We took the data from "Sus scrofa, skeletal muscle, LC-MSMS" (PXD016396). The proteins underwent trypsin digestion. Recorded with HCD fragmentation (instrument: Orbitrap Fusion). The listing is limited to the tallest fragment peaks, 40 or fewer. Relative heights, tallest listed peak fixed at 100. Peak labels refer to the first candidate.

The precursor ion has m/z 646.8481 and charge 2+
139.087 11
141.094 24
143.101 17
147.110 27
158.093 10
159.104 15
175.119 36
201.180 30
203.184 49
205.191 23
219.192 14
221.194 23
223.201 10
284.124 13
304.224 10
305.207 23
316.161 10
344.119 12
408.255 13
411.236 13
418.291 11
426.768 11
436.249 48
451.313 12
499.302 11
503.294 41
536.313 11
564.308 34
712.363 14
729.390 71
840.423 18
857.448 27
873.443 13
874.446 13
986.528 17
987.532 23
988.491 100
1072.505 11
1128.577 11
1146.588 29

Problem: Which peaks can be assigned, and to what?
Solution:
158.093: y1-17
175.119: y1
284.124: internal-PEG
316.161: y3-17
408.255: a1
503.294: y5
536.313: a2
564.308: b2
712.363: y7-17
729.390: y7
840.423: y8-17
857.448: y8

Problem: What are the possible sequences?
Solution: {"(+304.21)-MQPEGLGTR": "99%"}

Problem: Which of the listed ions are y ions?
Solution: y1, y5, y7 and y8.

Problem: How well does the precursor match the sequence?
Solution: The deviation from the calculated m/z of 646.8503 is -3.5 ppm.

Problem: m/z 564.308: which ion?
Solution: The annotation at m/z 564.308 is b2, which stands for the first 2 residues (MQ), charge 1+.

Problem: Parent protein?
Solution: Actinin alpha 3 (ACTN3, A0A5G2QU26), residues 5 to 13 (shared; other genes: 10).